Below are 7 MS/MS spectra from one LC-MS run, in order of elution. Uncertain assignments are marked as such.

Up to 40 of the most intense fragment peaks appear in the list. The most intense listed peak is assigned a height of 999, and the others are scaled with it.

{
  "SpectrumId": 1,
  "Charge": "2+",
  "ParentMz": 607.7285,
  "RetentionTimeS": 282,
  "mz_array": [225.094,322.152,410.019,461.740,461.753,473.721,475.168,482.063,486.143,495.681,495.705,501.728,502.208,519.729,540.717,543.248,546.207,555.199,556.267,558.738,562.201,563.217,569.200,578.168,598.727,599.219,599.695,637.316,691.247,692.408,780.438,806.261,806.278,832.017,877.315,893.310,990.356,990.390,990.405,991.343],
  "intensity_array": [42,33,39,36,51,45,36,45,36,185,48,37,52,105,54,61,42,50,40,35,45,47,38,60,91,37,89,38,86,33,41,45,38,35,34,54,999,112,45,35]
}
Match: SHPSDESGY(ph)R (99%)
PTMs: phosphorylation on Y9 | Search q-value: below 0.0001
Peak annotations: b(2) (225.094) | b(3) (322.152) | y(3) (475.168) | y(8)++ (495.681) | y(9)-H2O++ (555.199) | p-H3PO4++ (558.738) | y(4) (562.201) | p-H2O++ (598.727) | p-NH3++ (599.219) | y(5) (691.247) | y(6) (806.278) | y(7) (893.310) | y(8) (990.356)

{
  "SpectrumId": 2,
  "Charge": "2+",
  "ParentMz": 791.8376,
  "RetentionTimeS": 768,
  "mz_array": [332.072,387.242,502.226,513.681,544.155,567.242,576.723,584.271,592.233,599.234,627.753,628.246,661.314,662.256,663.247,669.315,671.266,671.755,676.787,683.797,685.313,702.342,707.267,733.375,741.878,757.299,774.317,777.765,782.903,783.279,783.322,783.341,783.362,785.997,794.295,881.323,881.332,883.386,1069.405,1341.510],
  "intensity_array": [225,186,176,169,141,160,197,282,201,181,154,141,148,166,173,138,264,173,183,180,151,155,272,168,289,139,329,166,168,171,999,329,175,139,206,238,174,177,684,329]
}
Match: QLSGQSTSSDTTY(ph)K (98%)
PTMs: phosphorylation on Y13
Peak annotations: b(6)-NH3 (584.271) | y(4) (592.233) | y(10)++ (599.234) | y(11)++ (627.753) | y(12)-H2O++ (662.256) | y(12)++ (671.266) | b(7)-NH3 (685.313) | b(7) (702.342) | y(5) (707.267) | p-NH3++ (783.322) | y(6) (794.295) | y(7) (881.332) | y(9) (1069.405) | y(12) (1341.510)

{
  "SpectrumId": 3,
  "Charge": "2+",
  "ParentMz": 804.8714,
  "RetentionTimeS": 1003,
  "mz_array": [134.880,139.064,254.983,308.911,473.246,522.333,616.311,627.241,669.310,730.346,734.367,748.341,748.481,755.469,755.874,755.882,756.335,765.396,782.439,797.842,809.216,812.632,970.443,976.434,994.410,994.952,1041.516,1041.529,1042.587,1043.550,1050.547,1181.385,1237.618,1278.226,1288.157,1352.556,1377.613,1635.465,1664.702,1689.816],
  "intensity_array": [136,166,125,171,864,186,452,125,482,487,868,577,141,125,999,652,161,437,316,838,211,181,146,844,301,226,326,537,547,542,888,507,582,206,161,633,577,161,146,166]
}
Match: KQSGS(ph)PTLDTAPNGR (70%) / KQS(ph)GSPTLDTAPNGR (20%)
Too few site-determining ions to place the modification firmly.
Peak annotations for the leading candidate: y(7) (730.346) | p-H3PO4++ (755.882) | b(9) (994.410) | y(10) (1041.529) | b(13) (1377.613)

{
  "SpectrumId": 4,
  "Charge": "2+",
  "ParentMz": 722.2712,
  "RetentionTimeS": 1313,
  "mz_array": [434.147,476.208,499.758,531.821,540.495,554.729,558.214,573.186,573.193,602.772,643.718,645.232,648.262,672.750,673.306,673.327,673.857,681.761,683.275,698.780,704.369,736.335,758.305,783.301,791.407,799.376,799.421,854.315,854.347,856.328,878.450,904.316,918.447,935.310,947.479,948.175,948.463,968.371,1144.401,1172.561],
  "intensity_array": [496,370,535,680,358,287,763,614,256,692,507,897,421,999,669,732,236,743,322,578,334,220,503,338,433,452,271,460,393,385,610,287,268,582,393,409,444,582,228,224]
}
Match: VGDGM(ox)NAY(ph)MAYR (80%) / VGDGM(ox)NAYMAY(ph)R (10%)
Too few site-determining ions to place the modification firmly.
Peak annotations for the leading candidate: y(8)++ (558.214) | y(11)++ (672.750) | y(5) (783.301)

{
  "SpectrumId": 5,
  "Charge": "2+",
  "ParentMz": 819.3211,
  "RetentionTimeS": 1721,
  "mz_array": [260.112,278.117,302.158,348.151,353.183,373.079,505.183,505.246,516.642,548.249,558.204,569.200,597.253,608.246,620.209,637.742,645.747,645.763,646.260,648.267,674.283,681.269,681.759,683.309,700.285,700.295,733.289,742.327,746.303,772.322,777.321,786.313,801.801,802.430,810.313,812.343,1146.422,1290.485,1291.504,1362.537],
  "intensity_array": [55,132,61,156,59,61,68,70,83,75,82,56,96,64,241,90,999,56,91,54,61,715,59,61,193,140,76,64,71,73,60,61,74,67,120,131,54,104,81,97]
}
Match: EFAPSDEELDSY(ph)R (85%)
PTMs: phosphorylation on Y12
Peak annotations: b(3) (348.151) | y(3) (505.183) | int. PSDEE (558.204) | y(4) (620.209) | y(10)++ (645.747) | y(11)++ (681.269) | y(5) (733.289) | p-H2O++ (810.313) | y(10) (1290.485)

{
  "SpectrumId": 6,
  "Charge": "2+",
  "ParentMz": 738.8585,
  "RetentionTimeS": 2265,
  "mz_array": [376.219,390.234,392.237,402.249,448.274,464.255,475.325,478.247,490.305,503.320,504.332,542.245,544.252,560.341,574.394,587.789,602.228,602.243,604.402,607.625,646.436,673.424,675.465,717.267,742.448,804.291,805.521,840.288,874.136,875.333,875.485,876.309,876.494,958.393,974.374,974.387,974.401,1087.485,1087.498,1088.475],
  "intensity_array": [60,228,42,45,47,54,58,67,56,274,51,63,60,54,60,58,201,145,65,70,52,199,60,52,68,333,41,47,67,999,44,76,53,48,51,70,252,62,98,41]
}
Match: ILYIVASDPY(ph)SR (99%)
PTMs: phosphorylation on Y10 | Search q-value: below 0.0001
Peak annotations: int. YIV (376.219) | b(3) (390.234) | a(4) (475.325) | b(4) (503.320) | y(9)++ (544.252) | y(4) (602.228) | b(6) (673.424) | y(5) (717.267) | b(7)-H2O (742.448) | y(6) (804.291) | y(7) (875.333) | b(8) (875.485) | y(8) (974.401) | y(9) (1087.485)

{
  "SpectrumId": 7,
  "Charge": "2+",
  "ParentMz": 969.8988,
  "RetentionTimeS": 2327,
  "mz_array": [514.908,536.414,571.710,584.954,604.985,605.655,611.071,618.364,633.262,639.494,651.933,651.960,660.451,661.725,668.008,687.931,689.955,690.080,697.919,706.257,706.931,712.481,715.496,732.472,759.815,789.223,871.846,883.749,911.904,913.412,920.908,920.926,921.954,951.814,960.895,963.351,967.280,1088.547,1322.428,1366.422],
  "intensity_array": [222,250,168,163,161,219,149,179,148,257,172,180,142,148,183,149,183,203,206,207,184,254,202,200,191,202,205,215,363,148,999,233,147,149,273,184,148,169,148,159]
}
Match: RSS(ph)WSS(ph)DEGIGEVLEK (15%) / RS(ph)SWSS(ph)DEGIGEVLEK (10%) / RSSWS(ph)S(ph)DEGIGEVLEK (10%) / RS(ph)S(ph)WSSDEGIGEVLEK (5%)
Too few site-determining ions to place the modification firmly.
Peak annotations for the leading candidate: b(11)++ (661.725) | p-H3PO4++ (920.908) | p-H2O++ (960.895) | y(10) (1088.547) | b(11) (1322.428)

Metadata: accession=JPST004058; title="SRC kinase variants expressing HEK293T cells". Sample organism: Homo sapiens. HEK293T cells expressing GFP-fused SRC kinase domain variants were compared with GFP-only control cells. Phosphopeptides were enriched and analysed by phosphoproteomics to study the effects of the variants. Conditions of this sample: strain: HEK293T; material: cell lysate; extract: TiO2 phosphopeptide enrichment. Digestion: trypsin.